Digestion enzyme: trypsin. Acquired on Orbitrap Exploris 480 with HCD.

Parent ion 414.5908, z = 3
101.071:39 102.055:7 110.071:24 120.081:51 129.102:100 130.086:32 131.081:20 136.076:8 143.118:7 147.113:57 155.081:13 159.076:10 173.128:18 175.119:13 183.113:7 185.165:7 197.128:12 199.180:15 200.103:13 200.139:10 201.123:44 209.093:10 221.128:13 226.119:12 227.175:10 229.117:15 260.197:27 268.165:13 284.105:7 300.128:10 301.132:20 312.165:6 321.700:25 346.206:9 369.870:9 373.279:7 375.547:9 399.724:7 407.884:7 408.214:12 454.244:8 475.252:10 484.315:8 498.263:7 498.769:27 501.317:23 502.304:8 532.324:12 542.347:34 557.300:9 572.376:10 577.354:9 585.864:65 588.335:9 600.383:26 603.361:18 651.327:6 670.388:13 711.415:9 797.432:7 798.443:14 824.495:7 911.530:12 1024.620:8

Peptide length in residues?
Residues: 11.

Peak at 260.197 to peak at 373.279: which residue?
gap=113.082; residue=leucine or isoleucine (L/I); residue mass=113.084

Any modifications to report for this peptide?
None to report.

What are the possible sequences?
ASLRELAQILK (0.99)

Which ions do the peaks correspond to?
101.071 [imm Q], 102.055 [imm E], 129.102 [y1-H2O+], 130.086 [y1-NH3+], 131.081 [a2+], 147.113 [y1+], 159.076 [b2+], 260.197 [y2+], 373.279 [y3+], 484.315 [y4-NH3+], 542.347 [y9++], 557.300 [b5+], 572.376 [y5+], 577.354 [y10-NH3++], 585.864 [y10++], 670.388 [b6+]

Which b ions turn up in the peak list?
b2, b5 and b6.

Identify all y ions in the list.
y1, y2, y3, y5, y9 and y10.

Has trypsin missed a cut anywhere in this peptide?
1 altogether: after R4.

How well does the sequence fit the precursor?
Compared with the calculated m/z (414.5907), the error amounts to +0.2 ppm.